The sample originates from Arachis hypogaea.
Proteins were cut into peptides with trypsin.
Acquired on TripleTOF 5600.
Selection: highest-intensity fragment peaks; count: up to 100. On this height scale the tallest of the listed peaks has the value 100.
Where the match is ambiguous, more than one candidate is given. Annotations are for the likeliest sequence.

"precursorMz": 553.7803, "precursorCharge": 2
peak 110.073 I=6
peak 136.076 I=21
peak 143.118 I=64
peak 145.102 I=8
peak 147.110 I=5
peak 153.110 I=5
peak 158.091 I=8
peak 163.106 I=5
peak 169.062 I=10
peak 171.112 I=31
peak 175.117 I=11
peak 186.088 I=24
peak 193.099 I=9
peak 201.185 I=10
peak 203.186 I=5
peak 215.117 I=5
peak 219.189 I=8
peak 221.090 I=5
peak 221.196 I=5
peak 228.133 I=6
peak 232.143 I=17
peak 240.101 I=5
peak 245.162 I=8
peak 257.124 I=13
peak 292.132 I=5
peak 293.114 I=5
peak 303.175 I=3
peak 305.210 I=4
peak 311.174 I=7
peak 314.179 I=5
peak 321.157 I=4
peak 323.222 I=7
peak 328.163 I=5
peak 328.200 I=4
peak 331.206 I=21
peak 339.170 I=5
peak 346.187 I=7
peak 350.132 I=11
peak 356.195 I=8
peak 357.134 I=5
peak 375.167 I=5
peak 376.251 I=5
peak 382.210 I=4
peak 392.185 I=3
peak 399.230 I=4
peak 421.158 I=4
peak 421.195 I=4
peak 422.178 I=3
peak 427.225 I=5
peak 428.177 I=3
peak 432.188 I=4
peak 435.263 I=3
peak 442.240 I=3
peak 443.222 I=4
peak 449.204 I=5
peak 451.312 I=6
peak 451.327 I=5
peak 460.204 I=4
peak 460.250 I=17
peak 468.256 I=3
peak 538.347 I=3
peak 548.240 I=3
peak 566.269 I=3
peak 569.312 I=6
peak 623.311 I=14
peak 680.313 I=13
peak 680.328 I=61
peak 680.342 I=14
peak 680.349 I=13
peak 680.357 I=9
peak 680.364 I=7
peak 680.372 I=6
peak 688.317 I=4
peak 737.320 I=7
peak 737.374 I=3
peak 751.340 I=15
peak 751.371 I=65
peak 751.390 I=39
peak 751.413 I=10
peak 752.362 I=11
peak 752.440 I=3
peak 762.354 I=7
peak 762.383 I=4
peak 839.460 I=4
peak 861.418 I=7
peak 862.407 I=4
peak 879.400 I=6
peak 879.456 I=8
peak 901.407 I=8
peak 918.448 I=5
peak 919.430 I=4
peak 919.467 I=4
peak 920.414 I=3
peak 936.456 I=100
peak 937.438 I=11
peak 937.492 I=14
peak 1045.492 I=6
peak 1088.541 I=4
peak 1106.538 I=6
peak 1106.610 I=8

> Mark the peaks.
175.12: y1 +R; 232.14: y2 +G; 331.21: y3 +V; 460.25: y4 +E; 623.31: y5 +Y; 680.34: y6 +G; 751.37: y7 +A; 936.46: y9 +GQ; 171.11: b2 +AV; 228.13: b3 +G; 356.20: b4 +Q; 427.23: b5 +A; 158.09: y1-NH3; 215.12: y2-NH3; 314.18: y3-NH3; 442.24: y4-H2O; 443.22: y4-NH3; 861.42: y8-H2O; 862.41: y8-NH3; 918.45: y9-H2O; 919.43: y9-NH3; 339.17: b4-NH3; 143.12: a2; 186.09: GQ internal; 221.09: GY internal; 257.12: GQA internal; 293.11: YE internal; 350.13: GYE internal; 449.20: GYEV internal; 136.08: immonium Y

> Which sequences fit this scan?
AVGQAGYEVGR
Match confidence: 99%

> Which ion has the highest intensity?
At m/z 936.456: y9, corresponding to the last 9 residues (GQAGYEVGR), charge 1+.